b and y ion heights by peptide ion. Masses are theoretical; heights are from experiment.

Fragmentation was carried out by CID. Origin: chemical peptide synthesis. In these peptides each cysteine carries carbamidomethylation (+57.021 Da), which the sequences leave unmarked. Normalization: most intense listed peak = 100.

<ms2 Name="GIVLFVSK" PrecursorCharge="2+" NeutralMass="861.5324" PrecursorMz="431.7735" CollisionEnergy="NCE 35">
<mz>147.11 171.11 234.14 270.18 297.19 333.21 346.72 383.27 403.26 480.28 530.33 593.37 629.40 692.43 716.43 805.52</mz>
<I>1.0 28.8 4.2 21.2 0.1 5.0 18.8 13.3 0.7 25.9 4.5 46.1 5.7 100.0 3.0 0.1</I>
<annotation>"y1" "b2" "y2" "b3" "y5^2+" "y3" "y6^2+" "b4" "y7^2+" "y4" "b5" "y5" "b6" "y6" "b7" "y7"</annotation>
</ms2>

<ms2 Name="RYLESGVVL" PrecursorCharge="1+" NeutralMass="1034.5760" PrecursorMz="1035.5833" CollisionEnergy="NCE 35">
<mz>320.17 330.24 387.26 433.26 474.29 562.30 603.33 649.33 706.35 716.42 805.42 879.48 904.49</mz>
<I>4.4 0.3 2.7 13.9 0.9 99.3 2.6 14.9 15.8 0.7 46.1 1.2 100.0</I>
<annotation>"b2" "y3" "y4" "b3" "y5" "b4" "y6" "b5" "b6" "y7" "b7" "y8" "b8"</annotation>
</ms2>

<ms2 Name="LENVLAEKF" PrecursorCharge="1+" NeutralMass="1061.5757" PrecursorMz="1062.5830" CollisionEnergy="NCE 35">
<mz>294.18 357.18 423.22 456.25 494.26 569.33 607.34 640.37 706.41 769.41 820.46 897.50 949.50</mz>
<I>0.2 12.8 9.7 26.2 44.8 32.5 40.0 62.2 14.3 100.0 49.9 29.2 3.1</I>
<annotation>"y2" "b3" "y3" "b4" "y4" "b5" "y5" "b6" "y6" "b7" "y7" "b8" "y8"</annotation>
</ms2>

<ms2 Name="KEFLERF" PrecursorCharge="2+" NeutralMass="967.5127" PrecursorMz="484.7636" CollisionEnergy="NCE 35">
<mz>166.09 258.14 282.66 322.19 324.17 356.19 402.22 405.21 420.72 451.23 518.30 564.31 647.34 711.38 803.44 840.43</mz>
<I>1.7 5.1 0.2 9.5 0.2 0.6 23.0 4.1 0.1 10.2 3.0 16.3 3.9 90.5 0.5 100.0</I>
<annotation>"y1" "b2" "y4^2+" "y2" "b5^2+" "y5^2+" "b6^2+" "b3" "y6^2+" "y3" "b4" "y4" "b5" "y5" "b6" "y6"</annotation>
</ms2>

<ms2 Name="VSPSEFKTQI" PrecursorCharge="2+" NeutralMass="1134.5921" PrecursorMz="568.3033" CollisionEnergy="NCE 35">
<mz>187.11 260.16 284.16 318.69 361.21 371.19 383.21 388.20 426.73 438.73 475.25 489.30 500.24 502.76 518.77 636.37 647.30 765.41 775.40 852.45 876.45 949.50 1004.50 1036.53</mz>
<I>0.8 0.2 0.1 0.1 0.5 0.2 0.1 0.1 0.1 0.1 100.0 2.1 1.4 5.1 3.7 3.3 1.1 1.3 0.5 1.1 0.6 4.2 0.7 0.3</I>
<annotation>"b2" "y2" "b3" "y5^2+" "y3" "b4" "y6^2+" "b7^2+" "y7^2+" "b8^2+" "y8^2+" "y4" "b5" "b9^2+" "y9^2+" "y5" "b6" "y6" "b7" "y7" "b8" "y8" "b9" "y9"</annotation>
</ms2>

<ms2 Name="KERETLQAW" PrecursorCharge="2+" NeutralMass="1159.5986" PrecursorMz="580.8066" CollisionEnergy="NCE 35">
<mz>205.10 258.14 272.15 276.13 322.67 379.21 404.19 414.25 443.24 452.24 478.76 517.28 543.29 618.32 644.34 747.37 757.42 885.48 903.47 956.52 1032.51</mz>
<I>9.1 2.1 0.1 15.2 0.4 3.2 4.5 11.0 24.1 1.5 100.0 1.6 3.8 0.6 2.9 0.5 17.2 37.2 7.7 16.0 8.8</I>
<annotation>"y1" "b2" "b4^2+" "y2" "b5^2+" "b6^2+" "y3" "b3" "b7^2+" "y7^2+" "b8^2+" "y4" "b4" "y5" "b5" "y6" "b6" "b7" "y7" "b8" "y8"</annotation>
</ms2>

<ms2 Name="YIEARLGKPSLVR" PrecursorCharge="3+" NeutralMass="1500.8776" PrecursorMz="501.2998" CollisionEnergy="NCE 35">
<mz>175.12 194.14 274.19 277.15 286.18 317.17 350.23 378.74 387.27 402.22 406.20 435.28 466.27 474.30 477.23 513.33 548.85 558.31 571.36 613.37 633.34 664.39 669.91 699.45 746.42 756.47 803.44 869.56 931.54 1025.66</mz>
<I>3.9 0.3 1.6 12.0 16.6 0.4 1.4 0.9 6.1 1.2 3.0 1.2 11.6 12.3 11.6 1.6 26.2 1.1 48.1 100.0 2.6 2.9 27.5 1.8 1.1 0.7 2.8 0.8 10.1 0.3</I>
<annotation>"y1" "y3^2+" "y2" "b2" "y5^2+" "b5^2+" "y6^2+" "y7^2+" "y3" "b7^2+" "b3" "y8^2+" "b8^2+" "y4" "b4" "y9^2+" "y10^2+" "b10^2+" "y5" "y11^2+" "b5" "b12^2+" "y12^2+" "y6" "b6" "y7" "b7" "y8" "b8" "y9"</annotation>
</ms2>

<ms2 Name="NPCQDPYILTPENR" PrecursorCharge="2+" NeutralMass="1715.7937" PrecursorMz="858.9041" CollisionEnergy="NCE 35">
<mz>289.16 372.13 418.20 500.19 503.27 515.26 615.22 616.30 673.34 712.27 729.39 753.36 801.88 842.47 875.34 988.42 1005.54 1101.50 1102.59 1202.55 1217.62 1299.60 1345.67 1428.65 1505.71 1542.69</mz>
<I>8.9 3.8 0.9 5.0 0.3 100.0 28.8 71.2 0.2 2.1 49.2 17.6 46.1 14.6 7.0 28.9 2.9 38.7 88.7 51.4 25.3 0.1 16.9 2.9 3.4 2.2</I>
<annotation>"y2" "b3" "y3" "b4" "y8^2+" "y4" "b5" "y5" "y11^2+" "b6" "y6" "y12^2+" "y13^2+" "y7" "b7" "b8" "y8" "b9" "y9" "b10" "y10" "b11" "y11" "b12" "y12" "b13"</annotation>
</ms2>

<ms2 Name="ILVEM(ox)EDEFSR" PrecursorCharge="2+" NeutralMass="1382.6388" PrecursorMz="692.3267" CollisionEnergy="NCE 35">
<mz>227.18 262.15 326.24 327.15 391.67 409.22 455.29 465.19 529.71 538.26 579.24 602.32 635.78 653.29 731.36 782.33 846.39 929.37 975.43 1058.41 1122.50 1157.48 1209.53 1270.56</mz>
<I>20.4 9.4 10.0 1.3 0.7 20.5 8.1 7.1 9.6 17.2 100.0 7.5 24.4 19.3 7.4 29.1 10.4 49.6 8.6 86.4 8.5 81.8 3.5 2.5</I>
<annotation>"b2" "y2" "b3" "y5^2+" "y6^2+" "y3" "b4" "y7^2+" "y8^2+" "y4" "y9^2+" "b5" "y10^2+" "y5" "b6" "y6" "b7" "y7" "b8" "y8" "b9" "y9" "b10" "y10"</annotation>
</ms2>

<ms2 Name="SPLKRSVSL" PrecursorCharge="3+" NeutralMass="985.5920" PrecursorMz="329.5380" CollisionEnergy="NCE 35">
<mz>132.10 185.09 213.64 219.13 281.17 291.69 298.18 345.22 384.74 401.76 405.23 426.27 428.26 450.29 561.34 582.37 669.40 689.43 802.51</mz>
<I>12.4 5.5 0.2 5.0 0.2 0.8 1.6 1.8 12.0 48.2 3.2 0.4 100.0 50.3 0.1 0.1 0.2 0.1 0.1</I>
<annotation>"y1" "b2" "b4^2+" "y2" "y5^2+" "b5^2+" "b3" "y6^2+" "b7^2+" "y7^2+" "y4" "b4" "b8^2+" "y8^2+" "y5" "b5" "b6" "y6" "y7"</annotation>
</ms2>

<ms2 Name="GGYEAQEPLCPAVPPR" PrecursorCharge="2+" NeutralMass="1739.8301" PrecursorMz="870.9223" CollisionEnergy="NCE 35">
<mz>272.17 278.11 369.22 407.16 455.25 468.29 478.19 539.33 568.30 606.25 632.33 636.38 667.85 735.29 796.41 832.35 909.50 945.43 1006.55 1105.46 1135.59 1263.65 1273.55 1334.69 1372.62 1469.67 1566.73</mz>
<I>0.5 0.3 58.0 0.6 0.2 1.1 0.8 0.2 0.1 2.8 0.4 18.0 1.6 11.4 4.0 0.9 0.9 2.6 29.5 16.6 7.7 3.3 2.3 1.7 100.0 0.2 0.5</I>
<annotation>"y2" "b3" "y3" "b4" "y8^2+" "y4" "b5" "y5" "y10^2+" "b6" "y11^2+" "y6" "y12^2+" "b7" "y7" "b8" "y8" "b9" "y9" "b10" "y10" "y11" "b12" "y12" "b13" "b14" "b15"</annotation>
</ms2>

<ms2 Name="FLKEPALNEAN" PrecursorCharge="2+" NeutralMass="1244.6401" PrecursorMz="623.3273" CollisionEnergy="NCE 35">
<mz>204.10 261.16 333.14 389.25 400.24 447.18 457.26 493.25 518.30 521.78 549.79 557.30 560.27 686.39 728.36 799.47 857.40 913.51 985.49 1042.56 1098.58 1113.59</mz>
<I>6.6 36.2 6.7 14.2 0.7 34.4 5.0 9.9 57.6 28.3 10.4 100.0 14.4 17.0 61.8 64.7 28.2 37.0 80.0 24.3 3.6 30.1</I>
<annotation>"y2" "b2" "y3" "b3" "b7^2+" "y4" "b8^2+" "y9^2+" "b4" "b9^2+" "y10^2+" "b10^2+" "y5" "b6" "y7" "b7" "y8" "b8" "y9" "b9" "y10" "b10"</annotation>
</ms2>

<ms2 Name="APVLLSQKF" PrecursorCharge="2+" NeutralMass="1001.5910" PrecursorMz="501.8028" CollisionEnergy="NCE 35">
<mz>166.09 169.10 268.17 294.18 368.22 381.25 417.76 419.26 422.24 466.28 494.33 509.27 581.37 622.36 709.42 735.44 834.51 837.52 931.56</mz>
<I>17.2 20.2 31.4 22.4 0.6 52.5 9.1 16.3 9.9 100.0 70.3 52.7 8.5 95.3 27.2 85.4 40.9 40.7 2.7</I>
<annotation>"y1" "b2" "b3" "y2" "y6^2+" "b4" "y7^2+" "b8^2+" "y3" "y8^2+" "b5" "y4" "b6" "y5" "b7" "y6" "y7" "b8" "y8"</annotation>
</ms2>

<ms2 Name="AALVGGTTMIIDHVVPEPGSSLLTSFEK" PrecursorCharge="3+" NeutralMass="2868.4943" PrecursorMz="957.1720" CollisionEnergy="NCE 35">
<mz>306.16 355.23 412.26 419.24 423.22 469.28 506.27 510.26 570.32 583.31 611.30 640.84 671.37 690.37 696.36 724.39 739.91 745.89 788.43 795.42 802.41 837.47 852.95 863.95 901.48 915.50 921.47 924.50 929.99 978.01 1011.54 1017.02 1028.58 1034.55 1068.56 1073.56 1100.07 1130.11 1143.61 1165.61 1180.63 1229.63 1258.14 1280.67 1294.65 1362.20 1379.74 1391.71 1478.80 1490.77 1589.84 1704.90</mz>
<I>0.1 2.5 1.6 0.1 0.3 1.0 0.2 1.7 2.5 22.4 1.6 15.9 1.2 36.5 100.0 1.5 54.1 7.0 4.3 0.6 1.9 1.5 7.2 2.3 0.7 5.4 18.8 35.3 11.5 2.5 2.0 1.7 1.8 4.6 2.8 2.3 5.9 2.9 2.5 30.1 2.8 12.7 56.9 12.0 3.2 3.0 6.5 84.6 45.8 1.3 0.1 2.0</I>
<annotation>"y5^2+" "b4" "b5" "y7^2+" "y3" "b6" "y9^2+" "y4" "b7" "y11^2+" "y5" "b13^2+" "b8" "b14^2+" "y13^2+" "y6" "b15^2+" "y14^2+" "b16^2+" "y15^2+" "b9" "y7" "b17^2+" "y16^2+" "b18^2+" "b10" "y17^2+" "y8" "b19^2+" "y18^2+" "y9" "b21^2+" "b11" "y19^2+" "y10" "b22^2+" "y20^2+" "b23^2+" "b12" "y11" "b24^2+" "y23^2+" "y24^2+" "b13" "y12" "b27^2+" "b14" "y13" "b15" "y14" "y15" "b17"</annotation>
</ms2>